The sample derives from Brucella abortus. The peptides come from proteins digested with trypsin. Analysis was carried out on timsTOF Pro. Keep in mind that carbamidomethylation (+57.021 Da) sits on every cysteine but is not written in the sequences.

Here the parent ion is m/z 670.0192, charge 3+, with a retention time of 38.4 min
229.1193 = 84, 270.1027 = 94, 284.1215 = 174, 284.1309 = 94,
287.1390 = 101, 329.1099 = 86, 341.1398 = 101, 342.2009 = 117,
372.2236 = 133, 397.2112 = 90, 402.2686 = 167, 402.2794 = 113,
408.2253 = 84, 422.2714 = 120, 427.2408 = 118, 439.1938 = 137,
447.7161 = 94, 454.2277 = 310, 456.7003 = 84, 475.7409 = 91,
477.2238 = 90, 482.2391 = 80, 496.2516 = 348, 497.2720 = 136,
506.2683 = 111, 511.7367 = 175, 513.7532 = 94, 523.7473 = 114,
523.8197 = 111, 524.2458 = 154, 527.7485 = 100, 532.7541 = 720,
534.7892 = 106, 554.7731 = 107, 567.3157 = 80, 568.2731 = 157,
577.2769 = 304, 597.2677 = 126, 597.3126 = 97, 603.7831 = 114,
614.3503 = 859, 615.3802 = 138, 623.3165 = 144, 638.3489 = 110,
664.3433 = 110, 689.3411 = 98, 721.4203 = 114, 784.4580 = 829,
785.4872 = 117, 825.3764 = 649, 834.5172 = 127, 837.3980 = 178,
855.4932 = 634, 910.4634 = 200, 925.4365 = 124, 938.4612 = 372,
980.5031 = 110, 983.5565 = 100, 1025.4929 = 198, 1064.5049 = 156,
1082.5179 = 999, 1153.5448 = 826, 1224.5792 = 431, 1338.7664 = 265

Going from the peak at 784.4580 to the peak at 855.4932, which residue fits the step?
Delta = 71.0352; match: alanine (A) (residue mass 71.0371).

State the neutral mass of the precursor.
In daltons, 2007.036, from (m/z − 1.00728) × 3.

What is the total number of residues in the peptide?
21 amino acid residues.

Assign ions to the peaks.
* 1082.5179 = b11
* 614.3503 = y6
* 784.4580 = y8
* 1153.5448 = b12
* 532.7541 = b11-18^2
* 825.3764 = b8
* 855.4932 = y9
* 1224.5792 = b13
* 938.4612 = b9
* 496.2516 = a5
* 577.2769 = b12^2
* 910.4634 = a9
* 1025.4929 = b10
* 402.2686 = y4
* 568.2731 = b12-18^2
* 1064.5049 = b11-18
* 524.2458 = b5
* 623.3165 = b6
* 439.1938 = HVSD internal
* 603.7831 = b13-18^2
* 664.3433 = precursor-17^3
* 983.5565 = y11
* 397.2112 = PDAL internal
* 229.1193 = b2

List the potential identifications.
DLSAHVSDLSGAALGPDALAK [99%]

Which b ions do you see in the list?
b2, b5, b6, b8, b9, b10, b11, b12 and b13.

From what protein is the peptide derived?
Fumarylacetoacetate hydrolase family protein (BruAb1_0239, Q57FD8), residues 25 to 45.

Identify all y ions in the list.
y4, y6, y8, y9 and y11.